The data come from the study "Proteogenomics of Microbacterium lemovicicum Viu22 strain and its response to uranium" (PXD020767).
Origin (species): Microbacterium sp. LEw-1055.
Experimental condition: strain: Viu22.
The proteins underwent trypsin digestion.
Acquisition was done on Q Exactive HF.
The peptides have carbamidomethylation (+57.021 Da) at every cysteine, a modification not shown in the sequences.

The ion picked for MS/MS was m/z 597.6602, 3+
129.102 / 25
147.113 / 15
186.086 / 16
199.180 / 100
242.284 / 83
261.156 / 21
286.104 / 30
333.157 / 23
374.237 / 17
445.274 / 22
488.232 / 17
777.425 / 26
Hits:
1) LISDTAINSVANFALNK (prob. 90%)
Mods: none
Theoretical neutral mass: 1789.9574 Da
Precursor error: +0.8 ppm
Intensity explained: 67%
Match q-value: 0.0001
Neutral mass: 1789.959 Da
Peak annotations: 147.11 = y_1, 261.16 = y_2, 374.24 = y_3, 445.27 = y_4, 777.43 = y_7, 129.10 = y_1-H2O, 199.18 = a_2, 186.09 = internal-AN, 333.16 = internal-ANF